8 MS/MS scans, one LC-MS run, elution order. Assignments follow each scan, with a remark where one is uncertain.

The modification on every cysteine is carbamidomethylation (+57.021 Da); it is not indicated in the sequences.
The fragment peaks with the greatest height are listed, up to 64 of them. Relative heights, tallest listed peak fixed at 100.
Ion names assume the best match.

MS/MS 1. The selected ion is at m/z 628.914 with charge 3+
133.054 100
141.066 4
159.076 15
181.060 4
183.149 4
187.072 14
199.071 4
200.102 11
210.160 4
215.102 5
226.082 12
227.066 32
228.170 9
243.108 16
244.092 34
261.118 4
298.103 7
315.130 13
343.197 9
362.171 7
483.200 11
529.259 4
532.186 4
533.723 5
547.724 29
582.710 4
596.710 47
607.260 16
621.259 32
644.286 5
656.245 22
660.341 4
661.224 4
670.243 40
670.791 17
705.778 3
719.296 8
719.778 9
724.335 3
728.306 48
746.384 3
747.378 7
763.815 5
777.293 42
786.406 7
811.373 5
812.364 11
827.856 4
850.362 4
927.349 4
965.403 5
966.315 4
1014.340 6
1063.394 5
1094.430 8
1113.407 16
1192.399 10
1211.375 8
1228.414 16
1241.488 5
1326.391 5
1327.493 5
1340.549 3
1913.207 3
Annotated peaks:
261.118  y2
228.170  b2
343.197  b3
529.259  b5
644.286  b6
532.186  b9²⁺
1192.399  b10
596.710  b10²⁺
670.243  b11²⁺
719.778  b12²⁺
777.293  b13²⁺
243.108  y2-H2O
244.092  y2-NH3
315.130  y3-NH3
210.160  b2-H2O
850.362  b8-H3PO4
483.200  b9-H3PO4²⁺
1094.430  b10-H3PO4
547.724  b10-H3PO4²⁺
621.259  b11-H3PO4²⁺
670.791  b12-H3PO4²⁺
728.306  b13-H3PO4²⁺
763.815  b14-H3PO4²⁺
827.856  b15-H3PO4²⁺
159.076  internal DA-CO
187.072  internal DA
200.102  internal AQ
215.102  internal VD
362.171  internal FVD
Best candidate: KVDADDS[+79.9663]HDEFVDAQN, probability 0.99
PTMs: phosphorylation on S7; Precursor neutral mass: 1883.720 Da

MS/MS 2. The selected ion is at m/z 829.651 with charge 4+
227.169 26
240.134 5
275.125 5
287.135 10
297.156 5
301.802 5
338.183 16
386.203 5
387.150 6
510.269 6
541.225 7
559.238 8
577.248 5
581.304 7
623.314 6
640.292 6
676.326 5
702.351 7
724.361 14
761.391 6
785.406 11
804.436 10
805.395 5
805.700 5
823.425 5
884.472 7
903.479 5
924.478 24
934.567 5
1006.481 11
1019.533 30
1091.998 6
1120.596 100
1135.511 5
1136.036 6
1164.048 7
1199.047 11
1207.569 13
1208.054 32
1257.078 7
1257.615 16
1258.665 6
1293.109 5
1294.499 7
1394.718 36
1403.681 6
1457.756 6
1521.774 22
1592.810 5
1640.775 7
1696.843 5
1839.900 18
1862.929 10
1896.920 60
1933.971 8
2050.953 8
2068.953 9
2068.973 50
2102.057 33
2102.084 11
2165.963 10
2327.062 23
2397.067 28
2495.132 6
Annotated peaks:
338.183  y2
623.314  y5
724.361  y6
823.425  y7
924.478  y8
1120.596  y10
1394.718  y12
1839.900  y17
1896.920  y18
1006.481  y19²⁺
2068.973  y20
1091.998  y21²⁺
1135.511  y22²⁺
2327.062  y23
1164.048  y23²⁺
1207.569  y24²⁺
1257.078  y25²⁺
2050.953  y20-H2O
2165.963  y21-NH3
2397.067  y24-NH3
1199.047  y24-NH3²⁺
2495.132  y25-H2O
785.406  b8-H2O
884.472  b9-H2O
275.125  internal HH
Best candidate: LLTDSTTAVSGSNGN[+0.9840]GGSSVDHHPVTVTGVEYR, probability 0.80; LLTDSTTAVSGSN[+0.9840]GNGGSSVDHHPVTVTGVEYR, probability 0.10
Precursor neutral mass: 3314.575 Da

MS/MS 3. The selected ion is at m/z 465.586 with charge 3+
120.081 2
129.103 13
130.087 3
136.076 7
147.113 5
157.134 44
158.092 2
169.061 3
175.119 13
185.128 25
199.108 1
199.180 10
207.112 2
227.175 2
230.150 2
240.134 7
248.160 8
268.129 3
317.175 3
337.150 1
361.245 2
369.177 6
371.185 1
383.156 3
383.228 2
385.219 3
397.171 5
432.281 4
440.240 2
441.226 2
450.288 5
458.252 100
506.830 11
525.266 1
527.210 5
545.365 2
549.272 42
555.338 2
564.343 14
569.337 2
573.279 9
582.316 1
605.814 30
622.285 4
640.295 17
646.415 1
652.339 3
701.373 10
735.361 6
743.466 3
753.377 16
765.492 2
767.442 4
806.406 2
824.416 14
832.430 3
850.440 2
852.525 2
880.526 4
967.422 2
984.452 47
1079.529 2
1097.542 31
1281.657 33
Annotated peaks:
175.119  y1
458.252  y3
573.279  y4
701.373  y5
984.452  y8
1097.542  y9
549.272  y9²⁺
605.814  y10²⁺
1281.657  y11
185.128  b2
158.092  y1-NH3
440.240  y3-H2O
441.226  y3-NH3
967.422  y8-NH3
1079.529  y9-H2O
157.134  a2
199.180  internal II-CO
227.175  internal II
268.129  internal ID[-18.0106]G
397.171  internal ID[-18.0106]GE
Best candidate: LAIID[-18.0106]GEKDPWR, probability 0.80; LAIIDGE[-18.0106]KDPWR, probability 0.10
Precursor neutral mass: 1393.736 Da

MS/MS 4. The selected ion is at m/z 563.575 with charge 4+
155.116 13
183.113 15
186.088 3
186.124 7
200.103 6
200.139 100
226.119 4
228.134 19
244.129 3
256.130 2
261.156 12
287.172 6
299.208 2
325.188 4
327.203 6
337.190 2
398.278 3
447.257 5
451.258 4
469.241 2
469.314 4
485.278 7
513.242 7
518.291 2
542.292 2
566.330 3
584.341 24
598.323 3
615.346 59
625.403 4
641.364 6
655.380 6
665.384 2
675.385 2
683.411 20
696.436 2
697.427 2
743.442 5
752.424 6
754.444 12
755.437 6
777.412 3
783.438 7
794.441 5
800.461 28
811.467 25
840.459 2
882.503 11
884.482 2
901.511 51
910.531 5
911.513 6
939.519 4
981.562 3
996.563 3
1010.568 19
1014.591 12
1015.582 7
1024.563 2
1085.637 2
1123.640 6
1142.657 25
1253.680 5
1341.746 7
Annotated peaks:
261.156  y2
447.257  y4
518.291  y5
615.346  y6
743.442  y7
800.461  y8
901.511  y9
451.258  y9²⁺
1014.591  y10
1085.637  y11
1142.657  y12
1341.746  y14
675.385  y21³⁺
228.134  b2
327.203  b3
625.403  b6
696.436  b7
811.467  b8
910.531  b9
981.562  b10
244.129  y2-NH3
598.323  y6-NH3
783.438  y8-NH3
884.482  y9-NH3
1253.680  y13-NH3
794.441  b8-NH3
200.139  a2
299.208  a3
186.088  internal QG
186.124  internal GK
200.103  internal AQ
256.130  internal PAS
287.172  internal TGK
398.278  internal VGK[+14.0157]V
469.241  internal PASVN
Best candidate: NIVGK[+14.0157]VADVAQGAITGKPASVNK, probability 0.85
PTMs: methylation on K5; Precursor neutral mass: 2250.271 Da

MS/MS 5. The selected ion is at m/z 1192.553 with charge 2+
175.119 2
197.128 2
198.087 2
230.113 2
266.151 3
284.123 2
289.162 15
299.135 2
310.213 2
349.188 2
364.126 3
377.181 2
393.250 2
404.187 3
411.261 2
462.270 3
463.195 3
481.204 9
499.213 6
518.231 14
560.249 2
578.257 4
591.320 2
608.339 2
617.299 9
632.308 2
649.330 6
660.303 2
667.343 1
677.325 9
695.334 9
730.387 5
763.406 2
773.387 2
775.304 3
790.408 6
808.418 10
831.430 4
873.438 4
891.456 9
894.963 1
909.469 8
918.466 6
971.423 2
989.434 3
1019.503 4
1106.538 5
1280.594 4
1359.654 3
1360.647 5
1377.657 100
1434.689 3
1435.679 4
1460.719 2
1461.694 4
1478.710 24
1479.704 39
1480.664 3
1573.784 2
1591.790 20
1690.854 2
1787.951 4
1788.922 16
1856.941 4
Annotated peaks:
175.119  y1
289.162  y2
404.187  y3
518.231  y4
617.299  y5
730.387  y6
831.430  y7
918.466  y8
1019.503  y9
1106.538  y10
1280.594  y12
1377.657  y13
1478.710  y14
1591.790  y15
1690.854  y16
1359.654  y13-H2O
1360.647  y13-NH3
1461.694  y14-NH3
1573.784  y15-H2O
1856.941  y18-H3PO4
284.123  b3-H2O
499.213  b5-H3PO4
695.334  b7-H3PO4
775.304  b7-H2O
808.418  b8-H3PO4
909.469  b9-H3PO4
989.434  b9-H2O
197.128  internal PV
230.113  internal TQ
310.213  internal PVL
364.126  internal S[+79.9663]PV
411.261  internal PVLT
1479.704  y14 isotope
Best candidate: EATQS[+79.9663]PVLTPSSSTSTLVNDNR, probability 0.90
PTMs: phosphorylation on S5; Precursor neutral mass: 2383.091 Da

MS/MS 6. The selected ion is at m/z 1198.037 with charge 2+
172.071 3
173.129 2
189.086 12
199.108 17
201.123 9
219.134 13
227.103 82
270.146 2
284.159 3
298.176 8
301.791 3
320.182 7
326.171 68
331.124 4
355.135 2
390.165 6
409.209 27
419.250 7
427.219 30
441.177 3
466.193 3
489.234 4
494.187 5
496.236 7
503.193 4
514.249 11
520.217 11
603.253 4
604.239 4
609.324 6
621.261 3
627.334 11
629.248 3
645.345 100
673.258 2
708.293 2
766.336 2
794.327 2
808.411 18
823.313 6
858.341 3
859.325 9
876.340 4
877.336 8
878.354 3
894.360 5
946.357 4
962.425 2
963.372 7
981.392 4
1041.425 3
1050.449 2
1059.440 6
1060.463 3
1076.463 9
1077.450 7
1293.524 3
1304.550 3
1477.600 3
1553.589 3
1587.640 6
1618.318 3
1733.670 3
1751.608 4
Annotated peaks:
219.134  y2
320.182  y3
419.250  y4
645.345  y6
808.411  y7
172.071  b2
520.217  b5
621.261  b6
708.293  b7
823.313  b8
894.360  b9
981.392  b10
1587.640  b15
201.123  y2-H2O
627.334  y6-H2O
355.135  b4-H2O
503.193  b5-NH3
603.253  b6-H2O
604.239  b6-NH3
876.340  b9-H2O
877.336  b9-NH3
963.372  b10-H2O
1076.463  b11-H2O
1077.450  b11-NH3
1293.524  b13-NH3
189.086  internal TS
199.108  internal PE-CO
227.103  internal PE
326.171  internal PEV
331.124  internal SEN
390.165  internal YPE
427.219  internal PEVT
441.177  internal NYY
489.234  internal YPEV
494.187  internal SENY
514.249  internal PEVTS
Best candidate: NGSNFTSDASISENYYPEVTSL, probability 0.99
PTMs: none; Precursor neutral mass: 2394.059 Da; Peptide ends: one end was not made by the enzyme

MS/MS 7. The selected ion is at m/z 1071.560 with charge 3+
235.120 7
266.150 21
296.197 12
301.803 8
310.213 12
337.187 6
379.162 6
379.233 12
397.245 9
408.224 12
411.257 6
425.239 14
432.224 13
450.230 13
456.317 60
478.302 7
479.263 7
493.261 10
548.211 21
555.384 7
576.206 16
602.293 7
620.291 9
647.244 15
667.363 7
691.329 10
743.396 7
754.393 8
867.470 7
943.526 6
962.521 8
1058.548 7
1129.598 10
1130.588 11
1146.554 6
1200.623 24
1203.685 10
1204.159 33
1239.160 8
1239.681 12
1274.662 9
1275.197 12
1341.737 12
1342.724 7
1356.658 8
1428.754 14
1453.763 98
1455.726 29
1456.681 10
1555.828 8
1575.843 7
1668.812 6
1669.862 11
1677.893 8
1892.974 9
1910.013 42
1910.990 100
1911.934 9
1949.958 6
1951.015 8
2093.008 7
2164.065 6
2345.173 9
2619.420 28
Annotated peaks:
493.261  y5
743.396  y7
943.526  y9
1058.548  y10
1129.598  y11
1200.623  y12
1453.763  y15
1669.862  y17
411.257  b4
754.393  b7
867.470  b8
310.213  internal PLV
397.245  internal SPLV
425.239  internal PLVD
667.363  internal PLVDEL
Best candidate: LSPLVDELSLYDVVN[+0.9840]TPGVAADLSHISSTAK, probability 0.75; LSPLVDELSLYDVVNTPGVAADLSHISSTAK with an M+1 precursor, probability 0.10
Precursor neutral mass: 3211.658 Da

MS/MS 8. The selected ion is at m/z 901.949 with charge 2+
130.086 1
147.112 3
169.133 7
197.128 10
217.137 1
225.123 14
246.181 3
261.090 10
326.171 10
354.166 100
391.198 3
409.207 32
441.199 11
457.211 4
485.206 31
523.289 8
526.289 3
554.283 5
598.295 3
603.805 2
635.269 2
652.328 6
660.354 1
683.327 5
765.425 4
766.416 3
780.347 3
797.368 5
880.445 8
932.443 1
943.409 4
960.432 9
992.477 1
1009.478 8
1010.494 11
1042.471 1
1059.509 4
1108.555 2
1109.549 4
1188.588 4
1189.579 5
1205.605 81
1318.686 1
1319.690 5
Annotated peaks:
147.112  y1
246.181  y2
523.289  y4
652.328  y5
765.425  y6
880.445  y7
1009.478  y8
1108.555  y9
1205.605  y10
1318.686  y11
225.123  b2
354.166  b3
485.206  b4
598.295  b5
130.086  y1-NH3
1188.588  y10-NH3
197.128  a2
326.171  a3
457.211  a4
261.090  internal EM
441.199  internal PVED
554.283  internal PVEDI
683.327  internal PVEDIE
Best candidate: E[-18.0106]LEMLPVEDIENYVK, probability 0.55; ELE[-18.0106]MLPVEDIENYVK, probability 0.35
Precursor neutral mass: 1801.883 Da

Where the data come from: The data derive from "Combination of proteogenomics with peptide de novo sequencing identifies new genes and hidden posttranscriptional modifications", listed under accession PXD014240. Source species: Sordaria macrospora. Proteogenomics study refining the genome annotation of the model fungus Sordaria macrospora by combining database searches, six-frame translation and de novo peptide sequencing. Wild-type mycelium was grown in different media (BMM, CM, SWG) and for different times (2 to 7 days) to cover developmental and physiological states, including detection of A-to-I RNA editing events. Sample conditions: strain: R19027 (wild type); genotype: wild type; genome: PRJNA391581; material: mycelium; time: 7 days; medium: BMM liquid medium; method: trypsin digestion, pH 8. Proteins were cut into peptides with trypsin.